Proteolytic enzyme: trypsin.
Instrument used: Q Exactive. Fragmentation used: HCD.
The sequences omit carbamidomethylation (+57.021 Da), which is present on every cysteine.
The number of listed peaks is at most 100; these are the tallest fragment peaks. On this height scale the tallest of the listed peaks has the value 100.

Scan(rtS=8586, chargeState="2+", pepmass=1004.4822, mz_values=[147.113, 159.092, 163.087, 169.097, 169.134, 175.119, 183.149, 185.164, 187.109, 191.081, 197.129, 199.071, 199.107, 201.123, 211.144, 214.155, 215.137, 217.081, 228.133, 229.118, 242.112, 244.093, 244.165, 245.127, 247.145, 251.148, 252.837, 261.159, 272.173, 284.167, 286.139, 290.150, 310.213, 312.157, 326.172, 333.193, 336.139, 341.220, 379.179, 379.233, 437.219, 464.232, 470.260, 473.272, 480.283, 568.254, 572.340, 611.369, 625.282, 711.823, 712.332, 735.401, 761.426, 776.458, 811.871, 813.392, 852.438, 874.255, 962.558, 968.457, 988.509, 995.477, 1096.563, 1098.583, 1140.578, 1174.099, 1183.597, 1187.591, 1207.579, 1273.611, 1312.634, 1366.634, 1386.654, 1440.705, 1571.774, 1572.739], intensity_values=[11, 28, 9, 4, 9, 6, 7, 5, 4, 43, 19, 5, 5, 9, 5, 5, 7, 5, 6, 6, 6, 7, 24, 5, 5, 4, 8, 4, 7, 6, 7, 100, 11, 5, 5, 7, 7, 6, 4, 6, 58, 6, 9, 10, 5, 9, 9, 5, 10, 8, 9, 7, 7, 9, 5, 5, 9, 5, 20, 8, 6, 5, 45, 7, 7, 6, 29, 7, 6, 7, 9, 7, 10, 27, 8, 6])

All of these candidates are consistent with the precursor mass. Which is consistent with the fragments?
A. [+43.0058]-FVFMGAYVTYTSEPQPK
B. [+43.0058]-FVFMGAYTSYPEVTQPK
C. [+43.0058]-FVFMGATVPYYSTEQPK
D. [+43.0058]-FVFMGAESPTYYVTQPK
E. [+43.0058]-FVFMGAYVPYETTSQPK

The answer is D.

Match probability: 0.90
Interpreted peaks:
147.113 y1
244.165 y2
473.272 y4
572.340 y5
735.401 y6
1096.563 y9
1183.597 y10
1312.634 y11
1440.705 y13
191.081 b1
290.150 b2
437.219 b3
568.254 b4
625.282 b5
163.087 a1
995.477 p-H2O²⁺
199.071 internal-ES-H2O
199.107 internal-PT
201.123 internal-VT
217.081 internal-ES
247.145 internal-VF
286.139 internal-SPT
336.139 internal-FMG